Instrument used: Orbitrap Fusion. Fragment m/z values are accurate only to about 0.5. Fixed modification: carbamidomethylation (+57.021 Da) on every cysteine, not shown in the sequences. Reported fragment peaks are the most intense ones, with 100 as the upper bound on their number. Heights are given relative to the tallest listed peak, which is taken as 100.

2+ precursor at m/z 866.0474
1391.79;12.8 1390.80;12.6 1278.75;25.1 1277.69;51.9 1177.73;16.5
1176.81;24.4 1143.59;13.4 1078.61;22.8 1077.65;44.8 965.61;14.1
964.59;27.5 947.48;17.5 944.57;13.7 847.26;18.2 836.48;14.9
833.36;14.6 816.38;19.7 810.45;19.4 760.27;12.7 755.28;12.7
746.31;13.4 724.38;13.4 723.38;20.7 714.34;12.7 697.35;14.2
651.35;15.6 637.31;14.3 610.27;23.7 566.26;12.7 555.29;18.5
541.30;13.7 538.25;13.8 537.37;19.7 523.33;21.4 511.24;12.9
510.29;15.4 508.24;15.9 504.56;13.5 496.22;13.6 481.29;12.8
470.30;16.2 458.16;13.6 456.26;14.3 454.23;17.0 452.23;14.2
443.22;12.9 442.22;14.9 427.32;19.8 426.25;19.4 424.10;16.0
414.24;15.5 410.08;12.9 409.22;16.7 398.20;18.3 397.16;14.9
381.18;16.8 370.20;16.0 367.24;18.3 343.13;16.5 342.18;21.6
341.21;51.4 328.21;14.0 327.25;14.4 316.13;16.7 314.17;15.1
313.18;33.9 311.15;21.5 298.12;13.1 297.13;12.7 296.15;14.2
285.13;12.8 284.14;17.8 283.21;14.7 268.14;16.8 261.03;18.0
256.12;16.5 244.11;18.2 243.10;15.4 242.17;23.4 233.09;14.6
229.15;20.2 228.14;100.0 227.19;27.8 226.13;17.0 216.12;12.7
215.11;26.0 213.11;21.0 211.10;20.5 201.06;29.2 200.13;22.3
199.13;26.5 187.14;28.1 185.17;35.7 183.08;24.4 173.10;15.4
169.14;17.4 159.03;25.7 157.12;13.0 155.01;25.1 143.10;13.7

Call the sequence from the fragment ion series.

The precursor's neutral mass is 1730.080 Da, given m/z 866.0474 and charge 2+.

y series, C-terminal residue first, counted from water plus a proton (19.018):
y? 155.01: +135.99 = residues not identified by this step
y? 268.14: +113.13 = L/I
y? 367.24: +99.10 = V
y? 496.22: +128.98 = E
y? 610.27: +114.05 = N
y? 723.38: +113.11 = L/I
y? 836.48: +113.10 = L/I
y? 964.59: +128.11 = K/Q
y? 1077.65: +113.06 = L/I
y? 1176.81: +99.16 = V
y? 1277.69: +100.88 = T
y? 1390.80: +113.11 = L/I
Beyond the last y ion, up to the whole peptide (MH+): 340.29 = residues not identified by this step

Starting from a proton (1.007), the b series reads from the N-terminus:
b2 228.14: +227.13 = a gap that could be A + R, or K/Q + V, or L/I + N
b3 341.21: +113.07 = L/I
b4 454.23: +113.02 = L/I
b5 555.29: +101.06 = T

These steps get as far as {227.13}LLTVL(K/Q)LLNEVL{135.99}, leaving the gaps open. I and L are not distinguished.

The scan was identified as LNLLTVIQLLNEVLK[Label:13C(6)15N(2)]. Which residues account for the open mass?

The gap of 227.13 is LN, calculated 227.127.
The gap of 135.99 is K[Label:13C(6)15N(2)], calculated 136.109.
Total: 1730.080 Da calculated, 1730.080 Da from the precursor.

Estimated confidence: 99%
Fragment matches:
155.01: y1
211.10: b2-NH3
228.14: b2
268.14: y2
313.18: a3
341.21: b3
367.24: y3
426.25: a4
454.23: b4
496.22: y4
537.37: b5-H2O
555.29: b5
610.27: y5
637.31: b6-NH3
723.38: y6
836.48: y7
964.59: y8
965.61: y8 13C
1077.65: y9
1078.61: y9 13C
1176.81: y10
1177.73: y10 13C
1277.69: y11
1278.75: y11 13C
1390.80: y12
1391.79: y12 13C